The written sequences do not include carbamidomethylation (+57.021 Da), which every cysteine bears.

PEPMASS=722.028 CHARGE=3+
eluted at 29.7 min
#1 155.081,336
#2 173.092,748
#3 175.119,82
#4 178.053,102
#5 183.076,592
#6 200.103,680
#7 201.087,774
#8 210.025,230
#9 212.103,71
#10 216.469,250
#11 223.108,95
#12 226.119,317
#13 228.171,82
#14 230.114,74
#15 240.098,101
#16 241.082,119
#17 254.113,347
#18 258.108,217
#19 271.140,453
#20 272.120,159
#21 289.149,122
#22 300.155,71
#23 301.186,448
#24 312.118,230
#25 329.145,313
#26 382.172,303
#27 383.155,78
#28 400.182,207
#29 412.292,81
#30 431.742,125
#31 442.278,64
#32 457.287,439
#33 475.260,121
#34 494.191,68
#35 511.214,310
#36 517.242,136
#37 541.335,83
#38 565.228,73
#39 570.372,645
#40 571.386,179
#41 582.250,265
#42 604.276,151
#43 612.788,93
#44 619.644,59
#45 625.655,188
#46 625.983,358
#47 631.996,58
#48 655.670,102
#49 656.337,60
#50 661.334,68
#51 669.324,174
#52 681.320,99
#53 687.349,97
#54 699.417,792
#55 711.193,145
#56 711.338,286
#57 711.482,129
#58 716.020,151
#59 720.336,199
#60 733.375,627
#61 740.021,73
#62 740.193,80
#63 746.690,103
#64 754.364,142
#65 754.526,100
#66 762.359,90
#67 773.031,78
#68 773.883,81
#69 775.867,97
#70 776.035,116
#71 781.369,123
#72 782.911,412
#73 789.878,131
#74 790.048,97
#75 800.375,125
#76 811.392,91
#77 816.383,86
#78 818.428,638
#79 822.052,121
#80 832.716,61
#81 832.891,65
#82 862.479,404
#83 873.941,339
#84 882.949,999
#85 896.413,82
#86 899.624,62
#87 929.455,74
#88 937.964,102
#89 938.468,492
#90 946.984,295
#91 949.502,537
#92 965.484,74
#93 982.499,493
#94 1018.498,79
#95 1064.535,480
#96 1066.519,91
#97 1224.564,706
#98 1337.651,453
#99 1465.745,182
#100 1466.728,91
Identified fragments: 301.186 y3 +PGK, 457.287 y4 +R, 570.372 y5 +I, 699.417 y6 +E, 862.479 y7 +Y, 431.742 y7^2+, 949.502 y8 +S, 475.260 y8^2+, 1064.535 y9 +D, 1224.564 y10 +C, 612.788 y10^2+, 1337.651 y11 +L, 669.324 y11^2+, 1465.745 y12 +K, 733.375 y12^2+, 782.911 y13^2+ +V, 818.428 y14^2+ +A, 882.949 y15^2+ +E, 946.984 y16^2+ +Q, 982.499 y17^2+ +A, 201.087 b2 +EA, 272.120 b3 +A, 400.182 b4 +Q, 604.276 y10-NH3^2+, 873.941 y15-H2O^2+, 938.468 y16-NH3^2+, 183.076 b2-H2O, 254.113 b3-H2O, 382.172 b4-H2O, 383.155 b4-NH3, 511.214 b5-H2O, 582.250 b6-H2O, 681.320 b7-H2O, 173.092 a2, 716.020 p-H2O^3+, 155.081 internal-PG, 200.103 internal-AQ, 228.171 internal-VK, 230.114 internal-QE-CO, 240.098 internal-QE-H2O, 258.108 internal-QE, 271.140 internal-AAQ, 300.155 internal-EAV, 329.145 internal-AQE, 412.292 internal-AVKL, 517.242 internal-KLCD
Candidate: EAAQEAVKLCDSYEIRPGK - 0.99
Modified residues: only the fixed ones; Elemental formula: C92H150N26O32S; Theoretical neutral mass: 2163.0630 Da; Precursor neutral mass: 2163.062 Da; Order taken from the database: E1-A2, P17-K19

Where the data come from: Sample from Homo sapiens. The protease used was trypsin.